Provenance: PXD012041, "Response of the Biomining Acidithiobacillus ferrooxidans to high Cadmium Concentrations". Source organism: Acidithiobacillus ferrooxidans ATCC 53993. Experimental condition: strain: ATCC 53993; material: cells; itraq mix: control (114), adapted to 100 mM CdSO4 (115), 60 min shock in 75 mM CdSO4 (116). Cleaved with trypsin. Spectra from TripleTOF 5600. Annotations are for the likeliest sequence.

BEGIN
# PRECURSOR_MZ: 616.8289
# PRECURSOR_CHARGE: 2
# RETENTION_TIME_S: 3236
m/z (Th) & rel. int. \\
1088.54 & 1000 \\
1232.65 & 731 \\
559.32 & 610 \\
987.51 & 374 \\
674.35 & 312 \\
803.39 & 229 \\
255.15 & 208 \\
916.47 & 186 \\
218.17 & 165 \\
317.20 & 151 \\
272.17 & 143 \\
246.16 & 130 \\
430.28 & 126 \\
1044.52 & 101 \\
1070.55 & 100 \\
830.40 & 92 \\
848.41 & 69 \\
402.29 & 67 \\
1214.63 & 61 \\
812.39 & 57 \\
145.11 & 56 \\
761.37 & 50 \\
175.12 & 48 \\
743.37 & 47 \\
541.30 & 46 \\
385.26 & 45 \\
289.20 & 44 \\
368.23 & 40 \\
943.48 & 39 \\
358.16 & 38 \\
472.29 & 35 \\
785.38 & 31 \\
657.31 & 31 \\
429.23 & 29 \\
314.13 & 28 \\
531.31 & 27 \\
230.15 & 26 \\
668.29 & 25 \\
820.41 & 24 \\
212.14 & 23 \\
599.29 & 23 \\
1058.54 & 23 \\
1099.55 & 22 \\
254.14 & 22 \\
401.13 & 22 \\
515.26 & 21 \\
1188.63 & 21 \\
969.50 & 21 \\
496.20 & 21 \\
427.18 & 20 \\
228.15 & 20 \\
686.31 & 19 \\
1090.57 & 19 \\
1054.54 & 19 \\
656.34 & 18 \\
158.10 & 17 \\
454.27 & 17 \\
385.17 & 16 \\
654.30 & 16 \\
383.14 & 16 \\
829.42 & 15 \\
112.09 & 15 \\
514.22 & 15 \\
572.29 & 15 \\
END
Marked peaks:
- 175.12: y1 +R
- 272.17: y2 +P
- 385.26: y3 +L
- 472.29: y4 +S
- 803.39: y7 +EDS
- 916.47: y8 +L
- 987.51: y9 +A
- 246.16: b1 +(itraq4)-T
- 317.20: b2 +A
- 430.28: b3 +L
- 559.32: b4 +E
- 674.35: b5 +D
- 761.37: b6 +S
- 848.41: b7 +S
- 1058.54: b9 +LP
- 255.15: y2-NH3
- 368.23: y3-NH3
- 454.27: y4-H2O
- 657.31: y6-NH3
- 785.38: y7-H2O
- 969.50: y9-H2O
- 541.30: b4-H2O
- 656.34: b5-H2O
- 743.37: b6-H2O
- 830.40: b7-H2O
- 943.48: b8-H2O
- 218.17: a1
- 289.20: a2
- 402.29: a3
- 358.16: int. LED
Peptide call: (itraq4)-TALEDSSLPR
Estimated confidence: very strong
Competing matches: none
PTMs: an iTRAQ 4-plex tag on the N-terminus; Elemental formula: C49[13C]3H89N14[15N]O19; Calculated mass: 1231.6530 Da; Precursor error: -7.9 ppm; Cleavages seen: 9 of 9; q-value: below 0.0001; Protein match: Uncharacterized protein (DN052_07885, A0A2W1K320); Position in protein: 2-11; Species: Acidithiobacillus ferrooxidans; Neutral mass: 1231.643 Da